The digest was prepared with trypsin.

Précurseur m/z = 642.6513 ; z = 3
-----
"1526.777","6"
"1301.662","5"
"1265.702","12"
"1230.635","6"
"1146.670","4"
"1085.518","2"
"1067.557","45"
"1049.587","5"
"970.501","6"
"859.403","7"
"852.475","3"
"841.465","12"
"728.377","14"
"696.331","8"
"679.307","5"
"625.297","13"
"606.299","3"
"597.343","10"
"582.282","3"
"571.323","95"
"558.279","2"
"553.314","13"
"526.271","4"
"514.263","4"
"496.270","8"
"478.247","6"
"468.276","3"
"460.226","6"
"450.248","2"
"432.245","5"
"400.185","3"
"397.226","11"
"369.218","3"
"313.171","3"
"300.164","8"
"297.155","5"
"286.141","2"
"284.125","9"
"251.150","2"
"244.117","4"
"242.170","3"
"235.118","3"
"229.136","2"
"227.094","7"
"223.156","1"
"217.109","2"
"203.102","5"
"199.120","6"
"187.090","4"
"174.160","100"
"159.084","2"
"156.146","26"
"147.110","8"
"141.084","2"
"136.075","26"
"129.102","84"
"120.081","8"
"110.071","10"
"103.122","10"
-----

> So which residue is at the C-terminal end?
K = lysine.

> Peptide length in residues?
It contains 17 residues.

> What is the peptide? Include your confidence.
VGENPQAYPELMAEHLK, probability 0.99

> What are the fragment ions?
{"immonium H": 110.071, "a2": 129.102, "immonium Y": 136.075, "y1": 147.110, "b3": 286.141, "PQA internal": 297.155, "b4": 400.185, "y5": 597.343, "b6": 625.297, "b7-NH3": 679.307, "b7": 696.331, "y6": 728.377, "y7": 841.465, "b8": 859.403, "y8": 970.501, "y9": 1067.557, "y10": 1230.635, "y11": 1301.662, "y13": 1526.777}

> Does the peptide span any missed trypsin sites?
None present.